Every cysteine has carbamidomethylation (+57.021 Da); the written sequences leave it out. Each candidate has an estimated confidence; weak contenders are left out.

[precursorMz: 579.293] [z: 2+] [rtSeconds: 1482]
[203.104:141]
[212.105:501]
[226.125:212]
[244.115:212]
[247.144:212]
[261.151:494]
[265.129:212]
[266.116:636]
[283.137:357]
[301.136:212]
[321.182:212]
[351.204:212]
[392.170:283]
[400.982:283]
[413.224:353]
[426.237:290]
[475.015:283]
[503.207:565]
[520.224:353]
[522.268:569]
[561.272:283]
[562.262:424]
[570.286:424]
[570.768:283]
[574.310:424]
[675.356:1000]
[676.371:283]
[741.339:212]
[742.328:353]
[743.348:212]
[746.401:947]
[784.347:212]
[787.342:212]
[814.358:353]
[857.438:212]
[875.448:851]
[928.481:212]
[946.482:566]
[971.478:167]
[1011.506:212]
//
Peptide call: NPAEATAEINK (high)
Modified residues: none
Chemical formula: C48H80N14O19
Intensity explained: 55%
Cleavages seen: 8 of 10
Taxon: Oncorhynchus mykiss
Neutral mass: 1156.571 Da
Order not shown by the fragments: A7-E8, N10-K11
Ion assignments: 261.151: y2; 574.310: y5; 675.356: y6; 746.401: y7; 875.448: y8; 946.482: y9; 522.268: y10++; 212.105: b2; 283.137: b3; 784.347: b8; 857.438: y8-H2O; 928.481: y9-H2O; 265.129: b3-H2O; 266.116: b3-NH3; 570.286: precursor-H2O++; 570.768: precursor-NH3++

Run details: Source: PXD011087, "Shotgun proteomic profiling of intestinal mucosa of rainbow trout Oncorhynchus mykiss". Source species: Oncorhynchus mykiss. Rainbow trout were bath-exposed to Yersinia ruckeri biotype 1 (CSF007-82) or biotype 2 (A7959-11), or mock-exposed to sterile broth, and the posterior intestinal mucosa was sampled to profile proteome changes. Pools of three fish form three biological replicates per group; these runs are the information-dependent acquisition runs at 3 days post exposure. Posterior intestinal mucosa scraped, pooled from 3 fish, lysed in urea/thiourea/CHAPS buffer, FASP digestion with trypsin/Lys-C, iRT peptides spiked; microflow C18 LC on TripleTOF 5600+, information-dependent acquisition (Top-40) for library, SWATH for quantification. Sample details: material: posterior intestinal mucosa; treatment: mock exposure (sterile tryptic soya broth); time: 3 days post exposure; extract: FASP tryptic digest. Proteolysis: trypsin. Measurements were performed with TripleTOF 5600 as the instrument.